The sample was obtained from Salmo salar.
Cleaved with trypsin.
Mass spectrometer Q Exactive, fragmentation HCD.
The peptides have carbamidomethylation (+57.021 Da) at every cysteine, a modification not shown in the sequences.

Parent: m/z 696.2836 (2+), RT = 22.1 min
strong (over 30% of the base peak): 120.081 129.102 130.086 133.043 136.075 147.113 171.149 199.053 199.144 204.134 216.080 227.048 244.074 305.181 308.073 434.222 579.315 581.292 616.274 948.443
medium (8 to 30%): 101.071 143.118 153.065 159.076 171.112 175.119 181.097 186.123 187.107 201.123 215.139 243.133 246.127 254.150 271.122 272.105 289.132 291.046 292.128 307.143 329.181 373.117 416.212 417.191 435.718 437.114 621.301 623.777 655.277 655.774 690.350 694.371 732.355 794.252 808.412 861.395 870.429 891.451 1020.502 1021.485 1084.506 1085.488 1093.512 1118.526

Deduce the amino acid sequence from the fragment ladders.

Since the precursor at m/z 696.2836 has charge 2+, its neutral mass is 1390.553 Da.

Take water plus a proton (19.018) as the start and read the y series from the C-terminus:
y1 147.113: +128.095 = K
y2 204.134: +57.021 = G
y3 305.181: +101.047 = T
y4 434.222: +129.041 = E
y5 581.292: +147.070 = F
y6 694.371: +113.079 = L/I
y7 808.412: +114.041 = N
y9 1084.506: +276.094 = possibly E + F, or E + M(+15.99)
Last y -> MH+ (whole peptide): 307.05 = possibly C(+57.02) + M(+15.99)

The b series is read from the N-terminus and starts from a proton (1.007):
b2 308.073: +307.066 = possibly C(+57.02) + M(+15.99)
b3 437.114: +129.041 = E

Between the cleavages of b 437.114 and y 808.412, by the precursor mass: 147.04 = M(+15.99)

These singly charged ions give only part of the sequence: [307.066]EM(+15.99)NLFETGK. L = Leu or Ile.

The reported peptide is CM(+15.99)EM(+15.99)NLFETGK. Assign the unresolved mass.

Gap 307.066 -> C(+57.02)M(+15.99) (307.066)
Its calculated mass is 1390.557 Da, and the precursor gives 1390.553.

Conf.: near certain
Identified fragments:
147.113: y1
204.134: y2
305.181: y3
434.222: y4
581.292: y5
694.371: y6
808.412: y7
1084.506: y9
616.274: y10++
308.073: b2
437.114: b3
129.102: y1-H2O
130.086: y1-NH3
186.123: y2-H2O
187.107: y2-NH3
416.212: y4-H2O
417.191: y4-NH3
891.451: y8-CH4SO
1020.502: y9-CH4SO
244.074: b2-CH4SO
373.117: b3-CH4SO
794.252: b6-NH3
133.043: a1
120.081: Imm-F